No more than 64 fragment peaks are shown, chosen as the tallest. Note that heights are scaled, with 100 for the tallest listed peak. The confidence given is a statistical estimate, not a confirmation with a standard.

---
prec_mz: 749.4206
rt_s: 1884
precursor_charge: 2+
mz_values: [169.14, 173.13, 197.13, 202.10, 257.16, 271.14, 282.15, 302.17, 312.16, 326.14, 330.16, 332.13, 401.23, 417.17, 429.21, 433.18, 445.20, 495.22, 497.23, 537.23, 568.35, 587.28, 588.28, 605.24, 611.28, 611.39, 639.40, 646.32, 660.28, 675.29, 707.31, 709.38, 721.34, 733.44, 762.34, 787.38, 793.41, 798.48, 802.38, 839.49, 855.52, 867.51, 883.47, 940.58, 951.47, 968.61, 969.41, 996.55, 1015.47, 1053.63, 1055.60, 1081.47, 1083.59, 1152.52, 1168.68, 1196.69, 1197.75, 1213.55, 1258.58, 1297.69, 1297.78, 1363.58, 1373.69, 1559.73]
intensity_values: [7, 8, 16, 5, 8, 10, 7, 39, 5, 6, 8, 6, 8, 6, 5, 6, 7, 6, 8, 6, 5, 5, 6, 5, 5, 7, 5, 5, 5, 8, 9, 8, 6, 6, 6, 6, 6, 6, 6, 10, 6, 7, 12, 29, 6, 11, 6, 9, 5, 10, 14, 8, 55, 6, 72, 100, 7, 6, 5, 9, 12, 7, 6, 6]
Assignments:
y3	302.17
y7	798.48
y9	940.58
y10	1053.63
y11	1168.68
y12	1297.69
b3	330.16
b4	445.20
b10	1083.59
b11	1196.69
b3-H2O	312.16
b6-H2O	611.28
a2	173.13
a10	1055.60
internal PV	197.13
What it could be: {"TVEDIAARLNIPVS": "very high, 99%"}
Mods: none; Molecular formula: C65H112N18O22; Calculated mass: 1496.8199 Da; Observed mass: 1496.827 Da

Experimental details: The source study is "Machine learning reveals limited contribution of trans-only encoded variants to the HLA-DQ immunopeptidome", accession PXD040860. The sample derives from Homo sapiens. These peptides were analyzed without prior protease digestion. Run on TripleTOF 5600.